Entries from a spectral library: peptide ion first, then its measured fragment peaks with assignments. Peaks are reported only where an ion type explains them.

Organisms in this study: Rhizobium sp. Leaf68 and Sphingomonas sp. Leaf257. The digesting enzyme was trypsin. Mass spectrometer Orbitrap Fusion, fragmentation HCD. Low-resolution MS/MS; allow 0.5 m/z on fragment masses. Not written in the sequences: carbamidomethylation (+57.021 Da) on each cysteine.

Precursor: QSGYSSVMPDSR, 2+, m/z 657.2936
136.12	49	immonium Y
175.03	28	y1
188.11	11	a2
198.06	12	b2-18
199.15	20	b2-17
216.08	12	b2
256.24	10	b3-17
262.17	72	y2
273.17	9	b3
408.15	12	a4
418.10	14	b4-18
419.20	25	b4-17
436.38	20	b4
474.23	57	y4
505.32	16	b5-18
605.27	57	y5
606.19	9	y5 iso1
648.25	100	parent-18^2
704.29	18	y6
791.43	38	y7
792.40	9	y7 iso1
878.48	59	y8
1034.41	16	b10-18
1098.50	19	y10
Match confidence: 0.99

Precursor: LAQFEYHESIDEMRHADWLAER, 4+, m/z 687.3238
120.06	8	immonium F
175.11	10	y1
185.13	27	b2
313.20	8	b3
375.18	7	y3
488.33	5	y4
642.82	21	y10^2
665.74	29	y16^3
674.40	33	y5
675.40	12	y5 iso1
707.63	35	y11^2
720.25	38	y17^3
763.36	19	y18^3
765.02	21	y12^2
812.39	100	y19^3 or y13-18^2
855.09	23	y20^3
865.15	52	y14^2
878.80	89	y21^3
929.67	53	y15^2
998.16	47	y16^2
1079.77	24	y17^2
Match confidence: 0.99

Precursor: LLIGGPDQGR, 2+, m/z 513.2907
157.10	2	y1-18
175.17	11	y1
199.16	72	a2
214.13	9	y2-18
227.19	50	b2
232.14	8	y2
286.69	11	y5^2
315.20	12	y6^2
340.24	3	b3
360.21	20	y3
397.35	2	b4
400.23	12	y8^2
475.33	5	y4
572.33	10	y5
629.28	22	y6
630.24	3	y6 iso1
669.34	6	y7-17
686.35	100	y7
687.26	12	y7 iso1
799.37	48	y8
800.34	9	y8 iso1
912.53	3	y9
Match confidence: 0.99

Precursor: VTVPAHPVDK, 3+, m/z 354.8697
129.12	32	y1-18
147.09	17	y1
173.08	100	a2
183.12	16	b2-18
201.09	17	b2
235.13	9	b5^2
244.12	8	y2-18
262.12	32	y2
272.17	5	a3
298.32	11	y5^2
333.75	14	y6^2
361.22	7	y3
382.37	39	y7^2
458.33	62	y4
459.25	15	y4 iso1
595.39	8	y5
666.37	11	y6
763.44	15	y7
764.50	4	y7 iso1
Match confidence: 0.99